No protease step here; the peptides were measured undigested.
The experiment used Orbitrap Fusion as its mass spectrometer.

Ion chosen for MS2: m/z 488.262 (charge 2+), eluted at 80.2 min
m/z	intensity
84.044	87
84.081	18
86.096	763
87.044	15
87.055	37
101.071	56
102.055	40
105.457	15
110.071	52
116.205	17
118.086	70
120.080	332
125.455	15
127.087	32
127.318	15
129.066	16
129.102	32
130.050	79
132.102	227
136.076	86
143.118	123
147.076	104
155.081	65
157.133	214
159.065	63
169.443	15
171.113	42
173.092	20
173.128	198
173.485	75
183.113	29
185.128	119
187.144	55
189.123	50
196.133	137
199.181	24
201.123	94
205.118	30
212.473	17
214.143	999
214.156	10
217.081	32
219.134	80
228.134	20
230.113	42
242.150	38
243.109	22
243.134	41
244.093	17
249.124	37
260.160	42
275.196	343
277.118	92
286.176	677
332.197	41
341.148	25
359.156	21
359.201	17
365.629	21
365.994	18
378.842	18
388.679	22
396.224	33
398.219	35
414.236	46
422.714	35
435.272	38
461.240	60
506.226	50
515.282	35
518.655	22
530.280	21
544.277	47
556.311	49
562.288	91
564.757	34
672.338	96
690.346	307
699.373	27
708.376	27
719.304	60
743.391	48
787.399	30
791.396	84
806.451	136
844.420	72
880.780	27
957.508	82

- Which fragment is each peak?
  m/z 84.04: imm E-H2O
m/z 86.10: imm L/I
m/z 101.07: imm Q
m/z 102.06: imm E
m/z 120.08: imm F
m/z 127.09: PG-CO internal
m/z 132.10: y1
m/z 155.08: PG internal
m/z 157.13: a2
m/z 171.11: y2-H2O
m/z 185.13: b2
m/z 189.12: y2
m/z 230.11: TQ internal
m/z 249.12: FE-CO internal
m/z 277.12: FE internal
m/z 286.18: y3
m/z 332.20: b3
m/z 341.15: ETQ-H2O internal
m/z 359.16: ETQ internal
m/z 396.22: y4-H2O
m/z 414.24: y4
m/z 461.24: b4
m/z 506.23: FETQ internal
m/z 515.28: y5
m/z 544.28: b5-H2O
m/z 562.29: b5
m/z 672.34: b6-H2O
m/z 690.35: b6
m/z 787.40: b7
m/z 791.40: y7
m/z 844.42: b8

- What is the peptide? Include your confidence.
  #1 ALFETQPGL (confidence 99%)

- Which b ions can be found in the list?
  b2, b3, b4, b5, b6, b7 and b8.